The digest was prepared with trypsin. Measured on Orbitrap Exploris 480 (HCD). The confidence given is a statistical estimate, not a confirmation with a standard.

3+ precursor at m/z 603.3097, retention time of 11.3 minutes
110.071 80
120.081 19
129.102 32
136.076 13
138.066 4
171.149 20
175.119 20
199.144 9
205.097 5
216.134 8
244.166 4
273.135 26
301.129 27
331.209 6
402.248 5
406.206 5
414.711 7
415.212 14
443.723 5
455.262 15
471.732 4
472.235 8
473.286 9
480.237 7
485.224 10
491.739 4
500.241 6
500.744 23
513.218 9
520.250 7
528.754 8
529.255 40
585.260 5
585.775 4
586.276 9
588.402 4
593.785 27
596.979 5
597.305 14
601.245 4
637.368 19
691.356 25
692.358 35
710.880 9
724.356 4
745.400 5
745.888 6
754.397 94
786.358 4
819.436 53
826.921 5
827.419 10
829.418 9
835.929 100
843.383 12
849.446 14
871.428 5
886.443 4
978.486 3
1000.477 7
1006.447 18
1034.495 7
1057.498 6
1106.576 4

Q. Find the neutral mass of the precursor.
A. Result 1806.907 Da; calc: (m/z − 1.00728) × 3.

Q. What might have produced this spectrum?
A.
#1 HYSGTRKEPDYLVSR	confident

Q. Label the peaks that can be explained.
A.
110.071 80 H immonium
120.081 19 ?
129.102 32 ?
136.076 13 Y immonium
138.066 4 ?
171.149 20 ?
175.119 20 y1
199.144 9 ?
205.097 5 ?
216.134 8 ?
244.166 4 ?
273.135 26 a2
301.129 27 b2
331.209 6 ?
402.248 5 ?
406.206 5 ?
414.711 7 ?
415.212 14 ?
443.723 5 ?
455.262 15 ?
471.732 4 ?
472.235 8 ?
473.286 9 ?
480.237 7 b8++
485.224 10 ?
491.739 4 ?
500.241 6 ?
500.744 23 ?
513.218 9 ?
520.250 7 b9-NH3++
528.754 8 ?
529.255 40 ?
585.260 5 ?
585.775 4 ?
586.276 9 b10++
588.402 4 ?
593.785 27 ?
596.979 5 ?
597.305 14 parent-H2O+++
601.245 4 ?
637.368 19 y5
691.356 25 ?
692.358 35 ?
710.880 9 y12++
724.356 4 b12++
745.400 5 ?
745.888 6 y13-NH3++
754.397 94 y13++
786.358 4 ?
819.436 53 ?
826.921 5 y14-H2O++
827.419 10 y14-NH3++
829.418 9 ?
835.929 100 y14++
843.383 12 ?
849.446 14 y7
871.428 5 ?
886.443 4 ?
978.486 3 y8
1000.477 7 ?
1006.447 18 ?
1034.495 7 ?
1057.498 6 ?
1106.576 4 y9
Apparently also in the isolation window: FGGGGHSMAAGVR [z=2] - 205.097 = b2; 331.209 = y3; 402.248 = y4; 473.286 = y5; 513.218 = b6; 691.356 = y7